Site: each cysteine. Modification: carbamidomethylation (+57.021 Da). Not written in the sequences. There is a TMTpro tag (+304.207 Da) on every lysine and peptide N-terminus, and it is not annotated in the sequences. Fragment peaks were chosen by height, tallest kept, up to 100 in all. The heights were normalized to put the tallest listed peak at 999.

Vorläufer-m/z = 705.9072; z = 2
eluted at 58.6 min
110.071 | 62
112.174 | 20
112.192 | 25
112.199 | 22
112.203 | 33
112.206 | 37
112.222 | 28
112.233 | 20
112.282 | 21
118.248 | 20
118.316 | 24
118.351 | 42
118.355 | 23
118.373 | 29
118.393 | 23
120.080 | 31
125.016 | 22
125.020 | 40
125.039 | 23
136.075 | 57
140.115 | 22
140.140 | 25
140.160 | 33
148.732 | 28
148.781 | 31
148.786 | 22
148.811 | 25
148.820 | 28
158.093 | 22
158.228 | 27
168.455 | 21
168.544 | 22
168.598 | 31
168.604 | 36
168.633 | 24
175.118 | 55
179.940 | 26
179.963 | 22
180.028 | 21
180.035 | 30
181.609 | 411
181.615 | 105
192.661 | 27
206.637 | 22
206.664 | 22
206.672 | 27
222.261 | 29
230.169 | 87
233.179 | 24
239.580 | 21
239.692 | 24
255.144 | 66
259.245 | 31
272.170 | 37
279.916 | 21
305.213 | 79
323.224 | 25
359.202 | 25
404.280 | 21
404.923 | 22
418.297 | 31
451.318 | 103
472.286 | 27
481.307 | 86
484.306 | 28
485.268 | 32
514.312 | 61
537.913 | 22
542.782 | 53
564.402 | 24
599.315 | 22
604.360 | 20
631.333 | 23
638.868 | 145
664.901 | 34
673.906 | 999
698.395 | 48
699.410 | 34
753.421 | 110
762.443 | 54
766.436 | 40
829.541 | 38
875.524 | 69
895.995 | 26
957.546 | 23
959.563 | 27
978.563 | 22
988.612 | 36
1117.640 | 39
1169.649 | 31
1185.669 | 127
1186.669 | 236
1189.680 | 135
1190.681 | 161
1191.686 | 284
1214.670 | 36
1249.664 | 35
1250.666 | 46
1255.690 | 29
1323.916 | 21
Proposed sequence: M[Oxidation]FLNLLSPR
Conf.: highly likely, 90%
Matched intensity: 28% | From protein: GTP-binding protein 1 (GTPBP1, O00178) | Species: Homo sapiens | Precursor neutral mass: 1409.800 Da | Order not shown by the fragments: N4-L5
Assigned peaks: y1 +R at 175.118, y2 +P at 272.170, y3 +S at 359.202, y4 +L at 472.286, y6 +NL at 699.410, y8 +FL at 959.563, b2 +M[Oxidation]F at 599.315, y1-NH3 at 158.093, y2-NH3 at 255.144, b4-CH4SO at 762.443, b5-CH4SO at 875.524, b6-CH4SO at 988.612, p-CH4SO^2 at 673.906, imm(F) at 120.080, cleaved tag at 305.213

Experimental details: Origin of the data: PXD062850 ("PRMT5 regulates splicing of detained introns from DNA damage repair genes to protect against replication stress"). This sample is of Homo sapiens origin. Experimental condition: material: Merkel cell carcinoma cells. The peptides come from proteins digested with trypsin. Tandem mass spectra were obtained on Orbitrap Eclipse by means of HCD fragmentation.